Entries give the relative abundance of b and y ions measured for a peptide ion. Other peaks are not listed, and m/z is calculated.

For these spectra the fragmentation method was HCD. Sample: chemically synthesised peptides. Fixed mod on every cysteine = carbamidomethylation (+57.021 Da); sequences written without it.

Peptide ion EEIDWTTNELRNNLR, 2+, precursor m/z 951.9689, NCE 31
175.119 13 y1
259.092 7 b2
288.203 2 y2
487.203 3 b4
516.289 4 y4
615.831 1 y10++
708.871 100 y11++
766.384 5 y12++
774.330 1 b6
785.474 5 y6
822.926 18 y13++
887.448 11 y14++
1387.649 1 b11
1728.819 1 b14

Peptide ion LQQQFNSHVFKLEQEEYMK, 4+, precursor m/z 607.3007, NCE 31
147.113 58 y1
242.150 100 b2
278.153 27 y2
370.208 5 b3
441.217 30 y3
498.267 2 b4
527.597 5 y12+++
535.247 5 y8++
556.608 8 y13+++
570.259 25 y4
594.622 8 y14+++
599.295 32 y9++
643.645 35 y15+++
672.829 20 y10++
686.331 12 y16+++
699.302 18 y5
722.363 27 y11++
729.018 12 y17+++
760.697 32 b18+++
790.893 25 y12++
827.360 32 y6
834.409 27 y13++
891.430 35 y14++
956.403 50 y7
964.964 50 y15++
1028.994 15 y16++
1069.487 38 y8
1197.582 5 y9
1344.650 15 y10

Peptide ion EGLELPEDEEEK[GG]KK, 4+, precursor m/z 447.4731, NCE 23
187.071 1 b2
300.155 4 b3
415.870 85 y9+++
429.198 18 b4
452.740 2 y6++
453.565 7 y10+++
510.254 15 y7++
542.282 5 b5
574.775 26 y8++
623.302 100 y9++
679.844 2 y10++
744.365 1 y11++
1019.500 1 y7

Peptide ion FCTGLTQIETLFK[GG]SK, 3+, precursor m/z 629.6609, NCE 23
147.113 5 y1
234.145 16 y2
308.106 42 b2
312.179 2 y4++
368.721 5 y5++
409.154 7 b3
419.245 11 y6++
466.175 2 b4
476.283 25 y3
483.766 11 y7++
540.308 16 y8++
579.260 24 b5
604.338 6 y9++
623.351 100 y4
654.862 11 y10++
680.307 8 b6
711.404 3 y11++
736.435 27 y5
739.914 17 y12++
790.438 83 y13++
808.366 43 b7
827.419 5 b13++
837.483 58 y6
870.453 12 y14++
870.935 11 b14++
921.450 13 b8
966.525 44 y7
1050.492 6 b9
1079.609 13 y8
1151.540 6 b10
1207.668 1 y9
1264.624 2 b11

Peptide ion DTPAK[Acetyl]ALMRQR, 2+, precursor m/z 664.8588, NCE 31
175.119 7 y1
217.082 3 b2
303.178 3 y2
555.277 1 b5
556.821 32 y9++
590.319 2 y4
607.345 100 y10++
774.440 3 y6
944.546 2 y7
1026.540 2 b9
1112.636 1 y9

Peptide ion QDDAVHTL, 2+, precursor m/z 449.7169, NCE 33
132.102 32 y1
233.150 47 y2
244.093 12 b2
333.646 6 b6++
370.208 100 y3
384.170 14 b7++
430.157 6 b4
469.277 40 y4
540.314 37 y5
655.341 28 y6
770.368 12 y7

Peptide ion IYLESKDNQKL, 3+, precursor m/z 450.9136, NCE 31
132.102 14 y1
260.197 42 y2
277.155 66 b2
481.251 40 y8++
537.793 44 y9++
617.325 22 y5
619.325 41 y10++
745.420 28 y6
832.452 100 y7
961.495 64 y8

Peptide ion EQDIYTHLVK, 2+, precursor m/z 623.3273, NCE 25
147.113 22 y1
246.181 11 y2
258.108 18 b2
359.265 7 y3
373.135 15 b3
437.263 6 y7++
486.219 6 b4
494.777 8 y8++
496.324 13 y4
500.740 1 b8++
558.806 10 y9++
597.372 37 y5
750.330 2 b6
760.435 100 y6
873.519 25 y7
887.389 4 b7
988.546 83 y8
1000.473 8 b8
1099.542 16 b9

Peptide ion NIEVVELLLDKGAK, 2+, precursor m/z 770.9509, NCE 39
147.113 8 y1
218.150 4 y2
228.134 100 b2
275.171 31 y3
357.177 88 b3
403.266 53 y4
456.245 16 b4
518.293 30 y5
555.314 4 b5
631.377 29 y6
744.461 22 y7
857.545 19 y8
986.588 21 y9
1085.656 23 y10
1184.725 13 y11
1313.767 11 y12

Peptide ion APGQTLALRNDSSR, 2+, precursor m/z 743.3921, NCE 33
169.097 9 b2
175.119 31 y1
226.119 3 b3
262.151 5 y2
349.183 100 y3
354.177 8 b4
455.225 6 b5
464.210 7 y4
516.283 3 y9++
566.807 6 y10++
568.309 8 b6
578.253 10 y5
630.836 5 y11++
639.346 3 b7
659.347 21 y12++
707.873 22 y13++
752.430 5 b8
908.531 3 b9
918.475 2 y8
1137.601 75 b11
1311.665 8 b13

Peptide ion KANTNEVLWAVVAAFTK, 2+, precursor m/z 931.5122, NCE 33
147.113 29 y1
200.139 10 b2
248.160 85 y2
314.182 17 b3
395.229 79 y3
415.230 8 b4
435.738 4 b8++
466.266 67 y4
528.777 37 b9++
529.273 17 b5
537.303 81 y5
564.296 100 b10++
613.830 69 b11++
636.372 56 y6
658.315 21 b6
663.364 31 b12++
698.883 12 b13++
734.401 4 b14++
735.440 29 y7
757.384 37 b7
806.477 50 y8
858.459 4 b16++
870.468 52 b8
992.556 58 y9
1056.547 19 b9
1105.641 56 y10
1127.584 50 b10
1204.709 21 y11
1226.653 35 b11
1325.721 8 b12
1333.751 10 y12
1396.758 4 b13
1447.794 6 y13
1467.795 2 b14